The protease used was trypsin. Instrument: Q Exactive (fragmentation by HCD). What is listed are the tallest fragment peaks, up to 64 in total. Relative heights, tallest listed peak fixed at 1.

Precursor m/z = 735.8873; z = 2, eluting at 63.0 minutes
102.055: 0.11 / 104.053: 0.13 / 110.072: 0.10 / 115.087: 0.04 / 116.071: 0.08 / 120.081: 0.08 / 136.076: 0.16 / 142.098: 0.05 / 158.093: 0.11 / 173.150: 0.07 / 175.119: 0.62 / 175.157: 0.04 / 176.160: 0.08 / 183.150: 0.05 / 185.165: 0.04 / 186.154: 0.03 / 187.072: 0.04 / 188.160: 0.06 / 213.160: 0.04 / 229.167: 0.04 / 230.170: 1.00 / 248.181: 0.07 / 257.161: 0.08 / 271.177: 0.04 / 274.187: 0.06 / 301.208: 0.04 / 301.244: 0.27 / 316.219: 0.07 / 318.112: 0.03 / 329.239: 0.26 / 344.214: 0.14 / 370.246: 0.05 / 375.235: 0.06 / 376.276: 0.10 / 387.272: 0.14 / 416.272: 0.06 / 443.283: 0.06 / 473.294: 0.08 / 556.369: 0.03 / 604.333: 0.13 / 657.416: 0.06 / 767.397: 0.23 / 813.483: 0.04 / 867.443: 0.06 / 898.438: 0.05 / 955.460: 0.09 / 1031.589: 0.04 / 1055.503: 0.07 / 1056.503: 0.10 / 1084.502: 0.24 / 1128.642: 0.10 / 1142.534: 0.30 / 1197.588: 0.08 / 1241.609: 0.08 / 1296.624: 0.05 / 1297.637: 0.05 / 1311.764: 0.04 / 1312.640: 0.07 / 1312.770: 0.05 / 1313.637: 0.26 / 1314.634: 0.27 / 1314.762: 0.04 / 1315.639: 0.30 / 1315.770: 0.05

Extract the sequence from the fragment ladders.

Neutral mass 1469.760 Da (precursor m/z 735.8873, 2+).

In the y series, reading runs from the C-terminus and begins at water plus a proton (19.018):
y1 175.119: +156.101 = R
y2 274.187: +99.068 = V
y3 387.272: +113.085 = L/I
y? 867.443: +480.171 = a stretch that the mass alone does not identify
y? 1055.503: +188.060 = a gap (could be G + M, or S + T, in either order)
y? 1142.534: +87.031 = S
Last y -> MH+ (whole peptide): 328.23 = V with the terminal +229.16

b-ion ladder, read starting at the N-terminus, from a single proton (1.007):
b1 329.239: +328.232 = V with the terminal +229.16
b2 416.272: +87.033 = S
b3 473.294: +57.022 = G
b4 604.333: +131.039 = M
b5 767.397: +163.064 = Y
b6 898.438: +131.041 = M
b7 955.460: +57.022 = G
b8 1084.502: +129.042 = E
b9 1197.588: +113.086 = L/I
Subtract the last b ion from the whole peptide (MH+, less water): 255.17 = a gap (could be R + V, in either order)

For the matched peptide, (+229.16)-VSGMYMGELVR, the calculated mass is 1469.757 Da. Note that the steps do not separate L from I.

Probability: 99%
Assignments: 175.119: y1+ +R, 274.187: y2+ +V, 387.272: y3+ +L, 867.443: y7+, 1055.503: y9+ +GM, 1142.534: y10+ +S, 329.239: b1+ +(+229.16)-V, 416.272: b2+ +S, 473.294: b3+ +G, 604.333: b4+ +M, 767.397: b5+ +Y, 898.438: b6+ +M, 955.460: b7+ +G, 1084.502: b8+ +E, 1197.588: b9+ +L, 158.093: y1-NH3+, 257.161: y2-NH3+, 370.246: y3-NH3+, 301.244: a1+, 1056.503: a8+, 185.165: int(LV-CO), 187.072: int(GE), 213.160: int(LV), 318.112: int(MGE), 102.055: E immonium, 104.053: M immonium, 136.076: Y immonium, 230.170: whole tag